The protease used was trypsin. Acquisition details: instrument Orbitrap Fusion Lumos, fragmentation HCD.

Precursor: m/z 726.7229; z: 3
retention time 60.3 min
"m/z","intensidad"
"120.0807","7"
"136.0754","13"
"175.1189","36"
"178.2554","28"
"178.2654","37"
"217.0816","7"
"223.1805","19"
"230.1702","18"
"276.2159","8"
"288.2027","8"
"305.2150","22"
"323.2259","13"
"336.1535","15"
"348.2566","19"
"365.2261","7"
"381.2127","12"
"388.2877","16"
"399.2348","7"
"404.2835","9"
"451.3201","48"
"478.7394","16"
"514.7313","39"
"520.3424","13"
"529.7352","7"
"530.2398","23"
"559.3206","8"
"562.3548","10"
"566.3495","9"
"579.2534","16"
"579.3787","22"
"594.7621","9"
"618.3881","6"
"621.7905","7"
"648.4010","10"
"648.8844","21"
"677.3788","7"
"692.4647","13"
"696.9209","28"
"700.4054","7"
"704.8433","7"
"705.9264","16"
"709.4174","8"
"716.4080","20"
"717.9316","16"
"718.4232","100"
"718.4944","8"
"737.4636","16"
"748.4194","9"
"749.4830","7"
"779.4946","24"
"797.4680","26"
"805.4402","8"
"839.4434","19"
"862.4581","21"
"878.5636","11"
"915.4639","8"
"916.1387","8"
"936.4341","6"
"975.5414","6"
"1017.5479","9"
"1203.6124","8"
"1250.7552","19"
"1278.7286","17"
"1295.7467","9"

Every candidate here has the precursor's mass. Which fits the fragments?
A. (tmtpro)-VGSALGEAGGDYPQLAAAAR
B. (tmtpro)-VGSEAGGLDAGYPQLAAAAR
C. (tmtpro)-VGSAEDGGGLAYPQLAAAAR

It is B, (tmtpro)-VGSEAGGLDAGYPQLAAAAR. b and y ions matched in the spectrum: 5 for A, 12 for B and 6 for C.

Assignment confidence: 99%
Peak assignments:
136.0754 Y immonium
175.1189 y1
305.2150 cleaved tag
399.2348 y8 2+
404.2835 b1
520.3424 a3
677.3788 b4
700.4054 y7
748.4194 b5
797.4680 y8
805.4402 b6
862.4581 b7
975.5414 b8
1017.5479 y10
1203.6124 y12